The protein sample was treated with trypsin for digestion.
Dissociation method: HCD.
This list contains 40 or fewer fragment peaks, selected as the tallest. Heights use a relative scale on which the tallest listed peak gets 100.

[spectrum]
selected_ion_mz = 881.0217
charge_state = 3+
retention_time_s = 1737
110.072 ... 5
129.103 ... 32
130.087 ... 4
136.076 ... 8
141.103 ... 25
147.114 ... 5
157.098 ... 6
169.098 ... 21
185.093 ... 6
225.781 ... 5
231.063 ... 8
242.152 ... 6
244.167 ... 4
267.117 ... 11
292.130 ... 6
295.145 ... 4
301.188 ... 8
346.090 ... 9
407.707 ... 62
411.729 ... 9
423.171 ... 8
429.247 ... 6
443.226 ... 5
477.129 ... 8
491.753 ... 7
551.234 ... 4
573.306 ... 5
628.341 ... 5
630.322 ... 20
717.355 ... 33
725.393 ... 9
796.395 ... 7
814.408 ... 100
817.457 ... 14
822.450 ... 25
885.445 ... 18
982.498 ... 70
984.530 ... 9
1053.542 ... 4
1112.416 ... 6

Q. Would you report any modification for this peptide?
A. Yes, oxidation on M9.

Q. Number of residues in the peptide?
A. Peptide length = 29 residues.

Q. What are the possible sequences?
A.
1. MYQGAGGDM[+15.9949]GGAMDDDAPAPSGGSGAGPK, very likely
2. MYQGAGGDMGGAM[+15.9949]DDDAPAPSGGSGAGPK, long shot
Too few site-determining ions to place the modification firmly.

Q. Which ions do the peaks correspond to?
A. 814.41 = y10, 982.50 = y12, 407.71 = y10++, 717.36 = y9, 129.10 = y1-H2O, 141.10 = internal AP-CO, 169.10 = internal AP, 630.32 = y8, 885.45 = y11, 267.12 = a2, 346.09 = internal DDD, 301.19 = y3, 423.17 = b3, 231.06 = internal DD, 136.08 = Y immonium, 477.13 = internal MDDD, 491.75 = y12++, 796.40 = y10-H2O, 1112.42 = b12, 292.13 = internal YQ, 185.09 = internal PS, 429.25 = y5, 157.10 = internal PS-CO, 443.23 = y11++, 147.11 = y1, 573.31 = y7, 1053.54 = y13, 551.23 = b5, 244.17 = y2, 130.09 = y1-NH3

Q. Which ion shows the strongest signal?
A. What appears at m/z 814.408 is y10, namely the last 10 residues (PSGGSGAGPK), charge 1+.